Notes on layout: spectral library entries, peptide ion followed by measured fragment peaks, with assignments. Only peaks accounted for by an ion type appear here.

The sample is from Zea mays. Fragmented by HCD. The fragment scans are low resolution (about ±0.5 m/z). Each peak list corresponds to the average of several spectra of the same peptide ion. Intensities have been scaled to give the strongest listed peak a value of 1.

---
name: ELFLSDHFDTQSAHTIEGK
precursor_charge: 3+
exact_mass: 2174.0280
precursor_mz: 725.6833
mass: [120.25, 129.14, 147.13, 186.13, 204.10, 215.13, 225.10, 243.16, 315.22, 333.31, 342.84, 372.22, 446.39, 547.41, 596.13, 645.05, 666.39, 684.51, 719.85, 735.92, 755.51, 827.86, 836.94, 842.46, 865.76, 893.65, 967.23, 1186.57, 1333.60]
i: [0.192, 0.370, 0.276, 0.183, 0.344, 1.000, 0.190, 0.532, 0.261, 0.300, 0.183, 0.284, 0.172, 0.329, 0.223, 0.325, 0.157, 0.269, 0.504, 0.637, 0.193, 0.190, 0.578, 0.327, 0.228, 0.517, 0.710, 0.212, 0.197]
ion: ["immonium F", "y1-H2O", "y1", "y2-H2O", "y2", "a2", "b2-H2O", "b2", "y3-H2O", "y3", "y6++", "b3-H2O", "y4", "y5", "y16+++", "y17+++", "y6-H2O", "y6", "parent-H2O+++", "y13++", "y7", "y15-H2O++", "y15++", "y8 or b7", "b15++", "y16++", "y17++", "y11", "b11 or y12"]
Estimated confidence: 99%

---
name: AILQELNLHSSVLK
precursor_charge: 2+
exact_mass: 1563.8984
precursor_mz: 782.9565
mass: [147.13, 157.16, 185.16, 242.17, 260.23, 298.30, 359.27, 446.34, 533.44, 555.36, 634.47, 670.46, 691.15, 897.63, 898.57, 1010.64, 1011.65, 1139.74, 1140.70, 1267.77, 1268.89, 1380.86]
i: [0.686, 1.000, 0.911, 0.610, 0.392, 0.286, 0.216, 0.405, 0.518, 0.203, 0.279, 0.548, 0.566, 0.640, 0.206, 0.654, 0.237, 0.863, 0.344, 0.392, 0.236, 0.278]
ion: ["y1", "a2", "b2", "y2-H2O", "y2", "b3", "y3", "y4", "y5", "b5", "y11++", "y6", "y12++", "y8", "y8 M+1", "y9", "y9 M+1", "y10", "y10 M+1", "y11", "y11 M+1", "y12"]
Estimated confidence: 99%